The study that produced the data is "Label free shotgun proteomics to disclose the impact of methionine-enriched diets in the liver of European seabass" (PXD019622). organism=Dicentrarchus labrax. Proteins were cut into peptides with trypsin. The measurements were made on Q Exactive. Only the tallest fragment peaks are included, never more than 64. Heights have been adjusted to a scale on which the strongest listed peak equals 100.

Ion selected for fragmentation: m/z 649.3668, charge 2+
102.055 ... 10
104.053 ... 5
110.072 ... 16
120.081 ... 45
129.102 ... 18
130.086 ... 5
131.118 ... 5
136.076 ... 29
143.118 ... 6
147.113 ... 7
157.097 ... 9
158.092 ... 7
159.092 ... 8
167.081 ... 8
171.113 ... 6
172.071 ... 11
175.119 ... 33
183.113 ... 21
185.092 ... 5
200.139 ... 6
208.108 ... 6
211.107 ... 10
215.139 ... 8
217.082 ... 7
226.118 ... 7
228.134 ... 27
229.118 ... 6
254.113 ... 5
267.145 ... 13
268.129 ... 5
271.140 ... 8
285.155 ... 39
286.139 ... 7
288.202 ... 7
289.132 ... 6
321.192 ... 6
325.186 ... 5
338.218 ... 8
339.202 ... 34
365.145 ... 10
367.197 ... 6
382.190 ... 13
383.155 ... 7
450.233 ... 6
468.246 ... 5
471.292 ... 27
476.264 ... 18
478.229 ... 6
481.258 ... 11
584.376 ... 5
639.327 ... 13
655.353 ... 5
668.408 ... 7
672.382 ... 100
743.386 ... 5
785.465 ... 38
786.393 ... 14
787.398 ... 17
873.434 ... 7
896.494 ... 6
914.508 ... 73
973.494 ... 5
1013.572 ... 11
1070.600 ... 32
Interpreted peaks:
y1: 175.119
y2: 288.202
y5: 672.382
y6: 785.465
y7: 914.508
y8: 1013.572
y9: 1070.600
b2: 228.134
b3: 285.155
y1-NH3: 158.092
y5-NH3: 655.353
y7-H2O: 896.494
b2-NH3: 211.107
b3-H2O: 267.145
b3-NH3: 268.129
b4-NH3: 367.197
a2: 200.139
internal-GV-CO: 129.102
internal-GV: 157.097
internal-NG: 172.071
internal-VE: 229.118
internal-NGV: 271.140
internal-GVE: 286.139
immonium E: 102.055
immonium W: 159.092
Candidate sequences:
1. LNGVELPTWLR	0.99
Modified residues: none
Elemental formula: C60H96N16O16
Calculated monoisotopic mass: 1296.7190 Da
Precursor mass error: +0.0 ppm
Share of listed intensity explained: 54%
Cleavages seen: 7 of 10
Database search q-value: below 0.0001
Protein match: Phosphatidylserine decarboxylase proenzyme, mitochondrial (PISD, A0A8P4GP24)
Species: Dicentrarchus labrax
Order taken from the database: L1-N2, P7-W9